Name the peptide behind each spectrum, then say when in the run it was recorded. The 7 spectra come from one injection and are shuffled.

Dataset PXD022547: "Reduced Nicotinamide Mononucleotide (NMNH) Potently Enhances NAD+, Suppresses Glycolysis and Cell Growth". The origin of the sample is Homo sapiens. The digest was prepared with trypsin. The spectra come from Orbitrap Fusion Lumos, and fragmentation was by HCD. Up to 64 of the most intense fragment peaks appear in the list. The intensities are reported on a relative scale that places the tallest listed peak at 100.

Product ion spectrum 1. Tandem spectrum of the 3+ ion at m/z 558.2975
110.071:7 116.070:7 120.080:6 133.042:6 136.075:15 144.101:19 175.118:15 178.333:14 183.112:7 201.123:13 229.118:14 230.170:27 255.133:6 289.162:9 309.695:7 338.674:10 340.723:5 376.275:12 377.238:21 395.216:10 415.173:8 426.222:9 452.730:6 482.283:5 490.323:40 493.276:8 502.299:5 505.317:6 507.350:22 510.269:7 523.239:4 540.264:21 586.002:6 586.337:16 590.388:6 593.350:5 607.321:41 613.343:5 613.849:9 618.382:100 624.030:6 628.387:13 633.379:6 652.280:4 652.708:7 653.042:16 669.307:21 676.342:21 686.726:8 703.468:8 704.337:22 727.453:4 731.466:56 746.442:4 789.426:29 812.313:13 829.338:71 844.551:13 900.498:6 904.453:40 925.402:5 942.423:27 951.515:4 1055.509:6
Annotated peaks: 110.071 -> immonium H | 120.080 -> immonium F | 133.042 -> immonium C(cam) | 175.118 -> y1 | 230.170 -> tag ion | 289.162 -> y2 | 377.238 -> b1 | 415.173 -> y6++ | 426.222 -> y3 | 490.323 -> b2 | 523.239 -> y4-NH3 | 540.264 -> y4 | 590.388 -> a3 | 618.382 -> b3 | 652.280 -> y5-NH3 | 669.307 -> y5 | 703.468 -> a4 | 731.466 -> b4 | 812.313 -> y6-NH3 | 829.338 -> y6 | 844.551 -> b5 | 925.402 -> y7-NH3 | 942.423 -> y7 | 1055.509 -> y8
Possible identities:
1) [+229.1629]-FLQLLC[+57.0215]ENHNR (confident)
tR = 57.8 min

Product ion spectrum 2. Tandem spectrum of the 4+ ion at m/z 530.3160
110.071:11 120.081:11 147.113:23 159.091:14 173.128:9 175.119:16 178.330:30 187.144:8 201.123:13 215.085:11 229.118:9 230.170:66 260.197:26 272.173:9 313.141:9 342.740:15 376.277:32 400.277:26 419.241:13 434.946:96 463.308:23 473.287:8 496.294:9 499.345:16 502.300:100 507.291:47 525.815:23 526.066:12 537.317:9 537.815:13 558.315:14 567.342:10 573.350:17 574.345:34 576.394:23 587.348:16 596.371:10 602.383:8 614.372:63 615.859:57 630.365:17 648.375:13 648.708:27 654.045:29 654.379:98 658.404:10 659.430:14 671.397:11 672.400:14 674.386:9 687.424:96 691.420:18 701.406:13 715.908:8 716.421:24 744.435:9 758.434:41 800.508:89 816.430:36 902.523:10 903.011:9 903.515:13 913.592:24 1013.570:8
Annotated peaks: 120.081 -> immonium F | 173.128 -> int IS-CO | 175.119 -> y1 | 201.123 -> int IS | 230.170 -> tag ion | 272.173 -> y2 | 400.277 -> b2 | 419.241 -> y3 | 434.946 -> y9+++ | 473.287 -> y8++ | 499.345 -> b3 | 502.300 -> y11+++ | 525.815 -> prec-H2O++++ | 526.066 -> prec-NH3++++ | 558.315 -> y4-NH3 | 567.342 -> b12+++ | 587.348 -> b7++ | 614.372 -> b4 | 615.859 -> b8++ | 671.397 -> y5-NH3 | 672.400 -> b9++ | 701.406 -> b5 | 744.435 -> y11-NH3++ | 758.434 -> y6-NH3 | 816.430 -> b6
Possible identities:
1) [+229.1629]-GLVDSDK[+229.1629]GISLRFPR (confident)
tR = 56.6 min

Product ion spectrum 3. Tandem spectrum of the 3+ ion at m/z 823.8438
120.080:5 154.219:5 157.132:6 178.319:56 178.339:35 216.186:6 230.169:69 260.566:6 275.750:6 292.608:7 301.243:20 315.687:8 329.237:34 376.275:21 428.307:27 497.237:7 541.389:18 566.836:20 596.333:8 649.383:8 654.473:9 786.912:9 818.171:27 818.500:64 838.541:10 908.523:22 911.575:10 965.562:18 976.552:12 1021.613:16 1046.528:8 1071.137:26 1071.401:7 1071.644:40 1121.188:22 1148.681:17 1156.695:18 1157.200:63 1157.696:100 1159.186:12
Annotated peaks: 230.169 -> tag ion | 301.243 -> a1 | 329.237 -> b1 | 376.275 -> y1 | 428.307 -> b2 | 541.389 -> b3 | 566.836 -> y7++ | 649.383 -> y3 | 654.473 -> b4 | 818.171 -> prec-NH3+++ | 818.500 -> prec-NH3+++ isotope | 908.523 -> y12++ | 976.552 -> y6 | 1021.613 -> y14++ | 1071.137 -> y15++ | 1071.644 -> y15++ isotope
Possible identities:
1) [+229.1629]-VVLIGGK[+229.1629]PDRVVEC[+57.0215]IK[+229.1629] (confident)
tR = 60.5 min

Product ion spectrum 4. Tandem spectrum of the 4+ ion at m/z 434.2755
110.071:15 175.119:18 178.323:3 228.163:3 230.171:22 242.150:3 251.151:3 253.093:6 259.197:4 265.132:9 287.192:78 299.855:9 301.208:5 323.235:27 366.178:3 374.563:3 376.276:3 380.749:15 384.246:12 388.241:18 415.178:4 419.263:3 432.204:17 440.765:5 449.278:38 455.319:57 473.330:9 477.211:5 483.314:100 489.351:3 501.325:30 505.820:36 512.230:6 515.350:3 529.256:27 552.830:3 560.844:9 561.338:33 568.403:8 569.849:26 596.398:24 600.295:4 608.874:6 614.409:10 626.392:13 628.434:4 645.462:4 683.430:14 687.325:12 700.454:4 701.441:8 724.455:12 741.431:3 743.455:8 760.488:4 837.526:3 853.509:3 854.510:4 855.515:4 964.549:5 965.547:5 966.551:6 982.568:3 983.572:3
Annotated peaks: 110.071 -> immonium H | 175.119 -> y1 | 230.171 -> tag ion | 242.150 -> int LQ | 251.151 -> int LH | 253.093 -> int HD | 259.197 -> a1 | 287.192 -> b1 | 299.855 -> y5+++ | 323.235 -> y3++ | 366.178 -> int LHD | 380.749 -> y4++ | 384.246 -> b2 | 440.765 -> y5-NH3++ | 449.278 -> y5++ | 455.319 -> a3 | 483.314 -> b3 | 505.820 -> y6++ | 515.350 -> y2-NH3 | 560.844 -> y7-H2O++ | 561.338 -> y7-NH3++ | 568.403 -> a4 | 569.849 -> y7++ | 596.398 -> b4 | 626.392 -> y8++ | 628.434 -> y3-NH3 | 645.462 -> y3 | 724.455 -> b5 | 760.488 -> y4
Possible identities:
1) [+229.1629]-GPVLQLHDLK[+229.1629]R (confident)
Likely co-fragmented peptide: [+229.1629]-ASLLSAPPC[+57.0215]R (3+), giving 388.241 -> b2 | 432.204 -> y3 | 501.325 -> b3 | 529.256 -> y4 | 600.295 -> y5 | 614.409 -> b4 | 687.325 -> y6 | 701.441 -> b5
tR = 42.5 min

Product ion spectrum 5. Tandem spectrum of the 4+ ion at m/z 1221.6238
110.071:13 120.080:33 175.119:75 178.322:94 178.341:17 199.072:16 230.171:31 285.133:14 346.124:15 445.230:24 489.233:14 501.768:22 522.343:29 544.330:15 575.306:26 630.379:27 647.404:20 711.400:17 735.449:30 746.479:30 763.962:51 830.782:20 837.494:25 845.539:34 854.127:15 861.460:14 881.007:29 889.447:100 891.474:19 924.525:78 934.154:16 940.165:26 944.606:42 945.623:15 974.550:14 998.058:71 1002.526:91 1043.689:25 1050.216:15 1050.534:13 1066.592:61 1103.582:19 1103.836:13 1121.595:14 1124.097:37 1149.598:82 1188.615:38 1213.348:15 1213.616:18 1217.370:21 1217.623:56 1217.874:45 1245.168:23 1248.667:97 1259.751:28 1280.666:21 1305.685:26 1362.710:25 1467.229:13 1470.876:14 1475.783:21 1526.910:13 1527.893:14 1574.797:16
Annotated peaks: 110.071 -> immonium H | 120.080 -> immonium F | 175.119 -> y1 | 199.072 -> b2-H2O | 230.171 -> tag ion | 285.133 -> int HF | 346.124 -> b3 | 445.230 -> b6++ | 501.768 -> b7++ | 522.343 -> y7++ | 544.330 -> int EGK[+229.1629] | 575.306 -> b8++ | 630.379 -> y9++ | 647.404 -> y3 | 711.400 -> y17+++ | 735.449 -> y11++ | 746.479 -> y4 | 763.962 -> y12++ | 837.494 -> y13++ | 845.539 -> y5 | 854.127 -> y21+++ | 881.007 -> y14++ | 889.447 -> b6 | 924.525 -> y15++ | 944.606 -> y6 | 998.058 -> y16++ | 1002.526 -> b7 | 1043.689 -> y7 | 1066.592 -> y17++ | 1124.097 -> y18++ | 1149.598 -> b8 | 1188.615 -> y19++ | 1217.370 -> prec-NH3++++ | 1217.623 -> prec-NH3++++ isotope | 1217.874 -> prec-NH3++++ 2nd isotope | 1245.168 -> y20++ | 1248.667 -> b9 | 1259.751 -> y9 | 1280.666 -> y21++ | 1305.685 -> b10 | 1362.710 -> b11 | 1475.783 -> b12 | 1526.910 -> y12
Possible identities:
1) [+42.0106]-SSEEGK[+229.1629]LFVGGLNFNTDEQALEDHFSSFGPISEVVVVK[+229.1629]DR (confident)
tR = 103.2 min

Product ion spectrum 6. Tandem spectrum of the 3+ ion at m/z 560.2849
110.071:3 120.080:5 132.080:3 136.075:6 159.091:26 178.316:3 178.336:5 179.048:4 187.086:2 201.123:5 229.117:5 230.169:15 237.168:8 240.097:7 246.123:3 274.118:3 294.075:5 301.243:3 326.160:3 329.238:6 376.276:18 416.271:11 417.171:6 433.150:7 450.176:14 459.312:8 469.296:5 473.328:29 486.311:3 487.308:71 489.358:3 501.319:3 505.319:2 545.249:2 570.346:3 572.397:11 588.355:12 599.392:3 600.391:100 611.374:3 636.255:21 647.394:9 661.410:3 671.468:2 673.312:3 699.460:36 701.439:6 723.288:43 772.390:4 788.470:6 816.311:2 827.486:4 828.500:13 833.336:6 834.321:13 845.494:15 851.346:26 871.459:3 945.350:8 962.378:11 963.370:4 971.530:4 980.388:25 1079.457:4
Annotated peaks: 159.091 -> immonium W | 179.048 -> y1 | 201.123 -> int VE-CO | 229.117 -> int VE | 230.169 -> tag ion | 246.123 -> int SW-CO | 274.118 -> int SW | 294.075 -> y2 | 301.243 -> a1 | 329.238 -> b1 | 416.271 -> b2 | 417.171 -> y6-H2O++ | 433.150 -> y3-NH3 | 450.176 -> y3 | 459.312 -> a3 | 469.296 -> b3-H2O | 487.308 -> b3 | 545.249 -> int SWRD | 572.397 -> a4 | 600.391 -> b4 | 636.255 -> y4 | 671.468 -> a5 | 699.460 -> b5 | 723.288 -> y5 | 828.500 -> b6 | 833.336 -> y6-H2O | 834.321 -> y6-NH3 | 851.346 -> y6 | 962.378 -> y7-H2O | 963.370 -> y7-NH3 | 980.388 -> y7 | 1079.457 -> y8
Possible identities:
1) [+229.1629]-VSAIVEQSWRDC[+57.0215] (confident)
tR = 62.3 min

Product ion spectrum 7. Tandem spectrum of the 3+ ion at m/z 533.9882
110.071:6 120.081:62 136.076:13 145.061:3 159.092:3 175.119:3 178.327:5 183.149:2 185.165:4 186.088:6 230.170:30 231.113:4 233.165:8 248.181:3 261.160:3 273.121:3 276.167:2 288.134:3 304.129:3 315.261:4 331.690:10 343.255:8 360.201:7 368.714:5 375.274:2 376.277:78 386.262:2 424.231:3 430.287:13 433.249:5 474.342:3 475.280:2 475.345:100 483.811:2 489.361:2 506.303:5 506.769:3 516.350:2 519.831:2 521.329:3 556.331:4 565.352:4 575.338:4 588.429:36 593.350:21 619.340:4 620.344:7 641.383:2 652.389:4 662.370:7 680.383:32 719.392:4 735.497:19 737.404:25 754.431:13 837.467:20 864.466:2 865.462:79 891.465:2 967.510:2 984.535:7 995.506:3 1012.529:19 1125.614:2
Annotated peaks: 120.081 -> immonium F | 136.076 -> immonium Y | 145.061 -> int SG | 186.088 -> int GQ | 230.170 -> tag ion | 233.165 -> int FL-CO | 261.160 -> int FL | 273.121 -> int SGQ | 315.261 -> a1 | 343.255 -> b1 | 376.277 -> y1 | 430.287 -> b2 | 475.345 -> y2 | 565.352 -> a3 | 575.338 -> b3-H2O | 588.429 -> y3 | 593.350 -> b3 | 652.389 -> a4 | 662.370 -> b4-H2O | 680.383 -> b4 | 719.392 -> b5-H2O | 735.497 -> y4 | 737.404 -> b5 | 837.467 -> a6 | 865.462 -> b6 | 984.535 -> a7 | 995.506 -> b7-NH3 | 1012.529 -> b7 | 1125.614 -> b8
Possible identities:
1) [+229.1629]-ISYSGQFLVK[+229.1629] (confident)
tR = 66.6 min